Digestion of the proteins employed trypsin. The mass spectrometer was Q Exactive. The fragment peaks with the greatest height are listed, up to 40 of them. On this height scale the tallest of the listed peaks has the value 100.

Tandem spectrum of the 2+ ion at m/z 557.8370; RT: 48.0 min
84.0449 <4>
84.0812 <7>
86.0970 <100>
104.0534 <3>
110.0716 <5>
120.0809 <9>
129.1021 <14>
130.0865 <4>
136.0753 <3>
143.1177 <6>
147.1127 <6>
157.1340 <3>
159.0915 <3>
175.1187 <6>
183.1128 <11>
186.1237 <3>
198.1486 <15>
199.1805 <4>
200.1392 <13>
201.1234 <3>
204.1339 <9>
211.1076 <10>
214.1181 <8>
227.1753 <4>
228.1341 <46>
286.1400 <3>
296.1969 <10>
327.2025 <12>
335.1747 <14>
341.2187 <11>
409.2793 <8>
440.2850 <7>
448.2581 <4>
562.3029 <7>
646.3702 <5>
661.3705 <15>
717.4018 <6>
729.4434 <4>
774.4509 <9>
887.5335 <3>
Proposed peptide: LNLLVNIMGK
Estimated probability: 99%
Monoisotopic mass: 1113.6580 Da
Error: +1.3 ppm
Precursor neutral mass: 1113.659 Da
Peaks accounted for: y1 (147.11), y2 (204.13), y3 (335.17), y4 (448.26), y5 (562.30), y6 (661.37), y7 (774.45), y8 (887.53), b2 (228.13), b3 (341.22), y1-H2O (129.10), y1-NH3 (130.09), y2-H2O (186.12), b2-NH3 (211.11), a2 (200.14), internal LL-CO (199.18), internal VN (214.12), internal LL (227.18), internal LVN (327.20), internal NLLV (440.29), imm. K-NH3 (84.08), imm. L/I (86.10), imm. M (104.05)